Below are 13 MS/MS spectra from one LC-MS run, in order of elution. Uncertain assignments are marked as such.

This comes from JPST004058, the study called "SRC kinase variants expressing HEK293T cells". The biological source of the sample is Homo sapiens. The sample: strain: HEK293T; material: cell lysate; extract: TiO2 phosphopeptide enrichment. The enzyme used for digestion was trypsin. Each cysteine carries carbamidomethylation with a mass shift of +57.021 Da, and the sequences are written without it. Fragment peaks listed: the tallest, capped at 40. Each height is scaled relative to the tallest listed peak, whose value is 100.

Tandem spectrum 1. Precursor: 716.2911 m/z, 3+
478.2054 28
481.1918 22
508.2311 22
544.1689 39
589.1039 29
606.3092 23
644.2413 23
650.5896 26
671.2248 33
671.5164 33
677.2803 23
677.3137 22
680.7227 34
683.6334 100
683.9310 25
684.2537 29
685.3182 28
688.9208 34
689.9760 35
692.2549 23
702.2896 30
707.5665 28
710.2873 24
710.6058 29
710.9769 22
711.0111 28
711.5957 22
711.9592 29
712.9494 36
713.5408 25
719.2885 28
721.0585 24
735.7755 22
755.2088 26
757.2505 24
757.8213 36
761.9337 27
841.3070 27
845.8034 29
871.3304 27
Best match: unknown

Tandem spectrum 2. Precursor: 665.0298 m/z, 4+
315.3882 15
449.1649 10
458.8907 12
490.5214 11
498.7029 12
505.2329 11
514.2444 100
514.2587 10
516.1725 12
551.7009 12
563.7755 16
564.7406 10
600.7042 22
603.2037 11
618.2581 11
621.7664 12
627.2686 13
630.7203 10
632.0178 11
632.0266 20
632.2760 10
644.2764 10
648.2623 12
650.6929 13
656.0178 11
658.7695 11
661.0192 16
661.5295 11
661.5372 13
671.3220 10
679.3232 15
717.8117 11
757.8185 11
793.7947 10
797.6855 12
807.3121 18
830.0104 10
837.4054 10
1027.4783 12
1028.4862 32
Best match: GNTES[Phospho]KTDGDDTETVPSEQSHASGK (prob. 25%); else GNTESKT[Phospho]DGDDTETVPSEQSHASGK (prob. 15%); else GNT[Phospho]ESKTDGDDTETVPSEQSHASGK (prob. 10%); else GNTESKTDGDDT[Phospho]ETVPSEQSHASGK (prob. 5%)
Interpreted peaks for the first candidate: 505.2329 [y10-H2O(2+)] | 514.2444 [y10(2+)] | 563.7755 [y11(2+)] | 600.7042 [b11(2+)] | 807.3121 [b15-NH3(2+)] | 1027.4783 [y10]

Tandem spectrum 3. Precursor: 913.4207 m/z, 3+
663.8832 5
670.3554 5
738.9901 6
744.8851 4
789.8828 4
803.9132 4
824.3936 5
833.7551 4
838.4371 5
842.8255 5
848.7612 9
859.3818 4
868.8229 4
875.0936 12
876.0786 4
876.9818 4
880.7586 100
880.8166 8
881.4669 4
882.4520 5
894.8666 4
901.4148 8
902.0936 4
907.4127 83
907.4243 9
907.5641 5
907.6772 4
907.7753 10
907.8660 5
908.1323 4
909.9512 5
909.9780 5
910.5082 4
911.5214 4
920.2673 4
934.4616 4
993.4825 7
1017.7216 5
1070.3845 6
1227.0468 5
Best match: ERPVQS[Phospho]LKTSRDTS[Phospho]PSSGSAVSSSK (prob. 20%); else ERPVQSLKTS[Phospho]RDTS[Phospho]PSSGSAVSSSK (prob. 10%)
Interpreted peaks for the first candidate: 789.8828 [b13(2+)] | 824.3936 [b14-H3PO4(2+)] | 880.7586 [parent-H3PO4(3+)] | 907.4127 [parent-H2O(3+)] | 993.4825 [y11] | 1227.0468 [y23(2+)]

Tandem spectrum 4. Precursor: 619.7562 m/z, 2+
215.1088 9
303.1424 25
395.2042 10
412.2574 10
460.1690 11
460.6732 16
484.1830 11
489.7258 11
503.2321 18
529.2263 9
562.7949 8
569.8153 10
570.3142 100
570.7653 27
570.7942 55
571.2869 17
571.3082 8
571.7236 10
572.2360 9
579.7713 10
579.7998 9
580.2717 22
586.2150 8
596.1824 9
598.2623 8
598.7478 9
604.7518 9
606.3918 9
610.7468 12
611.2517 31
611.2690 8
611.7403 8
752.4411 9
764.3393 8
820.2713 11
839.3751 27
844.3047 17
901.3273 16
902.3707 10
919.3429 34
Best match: YRPS[Phospho]MEGYR (prob. 40%); else Y[Phospho]RPSMEGYR (prob. 25%); else YRPSMEGY[Phospho]R (prob. 25%)
Protein: Catenin delta-1 (CTNND1, O60716)
Protein positions: 241-249
Protein's organism: Homo sapiens
Interpreted peaks for the first candidate: 303.1424 [b2-NH3] | 395.2042 [y3] | 460.1690 [y7(2+)] | 570.7653 [parent-H3PO4(2+)] | 610.7468 [parent-H2O(2+)] | 844.3047 [b6] | 901.3273 [b7] | 919.3429 [y7]

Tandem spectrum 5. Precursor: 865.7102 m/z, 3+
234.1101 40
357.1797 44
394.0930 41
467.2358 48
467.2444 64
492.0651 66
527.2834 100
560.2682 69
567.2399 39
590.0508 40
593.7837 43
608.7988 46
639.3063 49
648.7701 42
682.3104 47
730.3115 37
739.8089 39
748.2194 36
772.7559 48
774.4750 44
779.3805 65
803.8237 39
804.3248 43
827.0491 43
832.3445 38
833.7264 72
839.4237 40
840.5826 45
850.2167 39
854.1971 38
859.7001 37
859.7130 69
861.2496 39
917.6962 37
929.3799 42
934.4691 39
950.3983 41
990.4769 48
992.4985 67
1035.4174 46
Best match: HVTTAEGT[Phospho]PGTTDQEGPPPDGPPEK (prob. 80%)
Interpreted peaks: 467.2358 [y9(2+)] | 527.2834 [y5] | 560.2682 [y11(2+)] | 639.3063 [b6] | 859.7130 [parent-H2O(3+)] | 950.3983 [y18(2+)] | 990.4769 [y10]

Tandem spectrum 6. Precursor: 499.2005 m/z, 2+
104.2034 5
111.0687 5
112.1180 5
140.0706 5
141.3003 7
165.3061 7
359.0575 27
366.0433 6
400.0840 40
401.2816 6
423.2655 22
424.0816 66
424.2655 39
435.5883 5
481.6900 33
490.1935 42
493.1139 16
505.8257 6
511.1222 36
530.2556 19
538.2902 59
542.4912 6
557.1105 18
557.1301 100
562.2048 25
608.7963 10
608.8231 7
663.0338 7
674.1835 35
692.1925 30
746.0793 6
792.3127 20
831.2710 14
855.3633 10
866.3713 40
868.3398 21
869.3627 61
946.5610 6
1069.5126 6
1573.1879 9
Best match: ESY[Phospho]DYLK (prob. 85%)
Monoisotopic mass: 996.3841 Da
Protein: Vacuolar protein sorting-associated protein 29 (VPS29, Q9UBQ0)
Protein positions: 44-50
Protein's organism: Homo sapiens
Interpreted peaks: 423.2655 [y3] | 490.1935 [parent-H2O(2+)] | 538.2902 [y4] | 557.1301 [b4-H2O] | 868.3398 [y6]

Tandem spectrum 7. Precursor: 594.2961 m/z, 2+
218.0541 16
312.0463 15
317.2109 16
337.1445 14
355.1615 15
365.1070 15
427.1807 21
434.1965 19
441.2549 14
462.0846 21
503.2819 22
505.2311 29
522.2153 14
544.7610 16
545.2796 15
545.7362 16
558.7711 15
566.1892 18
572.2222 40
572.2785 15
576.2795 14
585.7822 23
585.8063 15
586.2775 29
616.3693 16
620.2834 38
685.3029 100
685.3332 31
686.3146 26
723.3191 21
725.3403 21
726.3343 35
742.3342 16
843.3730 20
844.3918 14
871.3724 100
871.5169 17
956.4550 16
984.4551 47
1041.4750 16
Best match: RY[Phospho]TAIGELGK (prob. 99%)
Monoisotopic mass: 1186.5747 Da
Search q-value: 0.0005
Protein: Pseudouridylate synthase TRUB1 (TRUB1, Q8WWH5)
Protein positions: 148-157
Protein's organism: Homo sapiens
Interpreted peaks: 427.1807 [b7-H2O(2+)] | 503.2819 [y5] | 572.2222 [b4] | 585.7822 [parent-NH3(2+)] | 616.3693 [y6] | 685.3029 [b5] | 742.3342 [b6] | 843.3730 [a7] | 871.3724 [b7] | 956.4550 [a8] | 984.4551 [b8] | 1041.4750 [b9]

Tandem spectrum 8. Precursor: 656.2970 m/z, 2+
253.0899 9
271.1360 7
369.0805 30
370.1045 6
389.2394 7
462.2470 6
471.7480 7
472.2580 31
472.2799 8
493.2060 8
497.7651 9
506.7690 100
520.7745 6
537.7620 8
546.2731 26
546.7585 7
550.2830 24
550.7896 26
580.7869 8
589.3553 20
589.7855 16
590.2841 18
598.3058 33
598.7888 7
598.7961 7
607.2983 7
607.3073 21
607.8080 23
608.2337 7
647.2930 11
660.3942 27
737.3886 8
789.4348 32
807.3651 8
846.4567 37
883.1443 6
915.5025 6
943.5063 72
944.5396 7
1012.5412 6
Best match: NSS[Phospho]PGEASLLEK (prob. 95%)
Monoisotopic mass: 1310.5755 Da
Protein: Nucleolar protein 8 (NOL8, Q76FK4)
Protein positions: 1097-1108
Protein's organism: Homo sapiens
Interpreted peaks: 369.0805 [b3] | 389.2394 [y3] | 472.2580 [y9(2+)] | 506.7690 [y10-H3PO4(2+)] | 550.2830 [y11-H3PO4(2+)] | 550.7896 [y11-H3PO4(2+) 13C] | 589.3553 [y5] | 607.3073 [parent-H3PO4(2+)] | 607.8080 [parent-H3PO4(2+) 13C] | 647.2930 [parent-H2O(2+)] | 660.3942 [y6] | 789.4348 [y7] | 846.4567 [y8] | 943.5063 [y9]

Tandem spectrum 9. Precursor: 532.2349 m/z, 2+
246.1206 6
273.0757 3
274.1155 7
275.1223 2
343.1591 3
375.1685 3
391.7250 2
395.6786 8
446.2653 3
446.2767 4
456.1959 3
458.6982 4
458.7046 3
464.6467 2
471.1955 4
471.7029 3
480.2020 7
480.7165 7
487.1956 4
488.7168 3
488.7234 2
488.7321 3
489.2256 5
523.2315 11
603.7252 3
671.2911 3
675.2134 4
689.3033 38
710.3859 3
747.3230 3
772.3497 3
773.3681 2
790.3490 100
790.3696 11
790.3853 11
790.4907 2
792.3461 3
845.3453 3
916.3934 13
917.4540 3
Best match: SWTY[Phospho]GITR (prob. 99%)
Monoisotopic mass: 1062.4536 Da
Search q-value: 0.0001
Protein: Pleckstrin homology domain-containing family A member 5 (PLEKHA5, Q9HAU0)
Protein positions: 15-22
Protein's organism: Homo sapiens
Interpreted peaks: 246.1206 [a2] | 274.1155 [b2] | 375.1685 [b3] | 395.6786 [y6(2+)] | 446.2767 [y4] | 480.2020 [y7-NH3(2+)] | 488.7168 [y7(2+)] | 523.2315 [parent-H2O(2+)] | 671.2911 [y5-H2O] | 675.2134 [b5] | 689.3033 [y5] | 772.3497 [y6-H2O] | 790.3490 [y6]

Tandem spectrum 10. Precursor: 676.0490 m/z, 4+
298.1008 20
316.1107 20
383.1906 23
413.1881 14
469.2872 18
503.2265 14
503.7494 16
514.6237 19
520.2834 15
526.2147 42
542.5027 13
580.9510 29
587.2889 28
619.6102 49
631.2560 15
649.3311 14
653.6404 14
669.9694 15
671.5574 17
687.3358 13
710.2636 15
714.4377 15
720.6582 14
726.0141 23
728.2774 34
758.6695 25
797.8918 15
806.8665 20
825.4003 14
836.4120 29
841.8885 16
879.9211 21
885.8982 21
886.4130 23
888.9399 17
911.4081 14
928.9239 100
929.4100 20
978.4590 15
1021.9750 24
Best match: EDALDDSVSSSSVHAS[Phospho]PLASS[Phospho]PVRK (prob. 50%); else EDALDDSVSSSSVHAS[Phospho]PLAS[Phospho]SPVRK (prob. 10%); else EDALDDSVSSSS[Phospho]VHASPLASS[Phospho]PVRK (prob. 5%); else EDALDDSVSSSSVHASPLAS[Phospho]S[Phospho]PVRK (prob. 5%)
Interpreted peaks for the first candidate: 298.1008 [b3-H2O] | 316.1107 [b3] | 526.2147 [b5-H2O] | 619.6102 [y17(3+)] | 671.5574 [parent-H2O(4+)] | 728.2774 [b7-H2O] | 836.4120 [y16-H3PO4(2+)] | 841.8885 [y15(2+)] | 879.9211 [y17-H3PO4(2+)] | 928.9239 [y17(2+)] | 978.4590 [y18(2+)] | 1021.9750 [y19(2+)]

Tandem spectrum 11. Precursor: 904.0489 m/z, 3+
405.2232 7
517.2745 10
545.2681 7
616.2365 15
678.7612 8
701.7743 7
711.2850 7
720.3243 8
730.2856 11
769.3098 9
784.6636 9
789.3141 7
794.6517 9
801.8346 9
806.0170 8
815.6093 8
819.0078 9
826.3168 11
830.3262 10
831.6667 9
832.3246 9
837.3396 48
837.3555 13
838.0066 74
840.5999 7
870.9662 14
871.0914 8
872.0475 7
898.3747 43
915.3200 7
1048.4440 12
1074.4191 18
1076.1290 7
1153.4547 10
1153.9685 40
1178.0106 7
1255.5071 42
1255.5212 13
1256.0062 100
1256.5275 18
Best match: TVGFGTNNSEHITY[Phospho]LEHNPY[Phospho]EK (prob. 55%)
Interpreted peaks: 545.2681 [b6-H2O] | 616.2365 [y4] | 730.2856 [y5] | 837.3396 [y20(3+)] | 898.3747 [parent-NH3(3+)] | 1074.4191 [y16(2+)] | 1153.4547 [y18(2+)] | 1255.5071 [y20(2+)] | 1256.0062 [y20(2+) 13C]

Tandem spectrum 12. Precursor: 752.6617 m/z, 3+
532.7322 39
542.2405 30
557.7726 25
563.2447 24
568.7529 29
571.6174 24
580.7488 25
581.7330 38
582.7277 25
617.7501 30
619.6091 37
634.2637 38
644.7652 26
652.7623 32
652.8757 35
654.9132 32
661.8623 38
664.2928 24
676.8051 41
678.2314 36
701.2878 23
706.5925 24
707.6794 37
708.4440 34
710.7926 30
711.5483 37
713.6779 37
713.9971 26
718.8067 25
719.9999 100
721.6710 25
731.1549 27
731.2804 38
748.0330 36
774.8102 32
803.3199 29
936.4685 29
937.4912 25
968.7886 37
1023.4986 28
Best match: KHEADELS[Phospho]GDASVEDDAFIK (prob. 60%)
Interpreted peaks: 532.7322 [b10-H3PO4(2+)] | 581.7330 [b10(2+)] | 701.2878 [b13-H2O(2+)] | 719.9999 [parent-H3PO4(3+)] | 774.8102 [b14(2+)] | 936.4685 [y8] | 1023.4986 [y9]

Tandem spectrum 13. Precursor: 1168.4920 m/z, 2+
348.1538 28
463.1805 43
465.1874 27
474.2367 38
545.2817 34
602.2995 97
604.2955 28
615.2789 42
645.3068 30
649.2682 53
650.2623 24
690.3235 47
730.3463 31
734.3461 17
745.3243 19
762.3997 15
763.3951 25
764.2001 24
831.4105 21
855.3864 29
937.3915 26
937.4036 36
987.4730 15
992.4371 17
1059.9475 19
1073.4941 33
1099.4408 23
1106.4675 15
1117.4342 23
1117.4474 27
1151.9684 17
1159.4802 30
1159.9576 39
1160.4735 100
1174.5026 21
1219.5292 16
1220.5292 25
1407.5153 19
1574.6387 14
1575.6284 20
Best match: AFEDWLNDDLGS[Phospho]YQGAQGNR (prob. 75%); else AFEDWLNDDLGSY[Phospho]QGAQGNR (prob. 15%)
Protein: ADP-ribosylation factor GTPase-activating protein 1 (ARFGAP1, Q8N6T3)
Protein positions: 163-182
Protein's organism: Homo sapiens
Interpreted peaks for the first candidate: 348.1538 [b3] | 463.1805 [b4] | 474.2367 [y4] | 545.2817 [y5] | 602.2995 [y6] | 649.2682 [b5] | 730.3463 [y7] | 937.3915 [y16(2+)] | 1099.4408 [y10-H2O] | 1117.4474 [y10] | 1159.4802 [parent-H2O(2+)] | 1159.9576 [parent-NH3(2+)] | 1219.5292 [b10] | 1574.6387 [y14]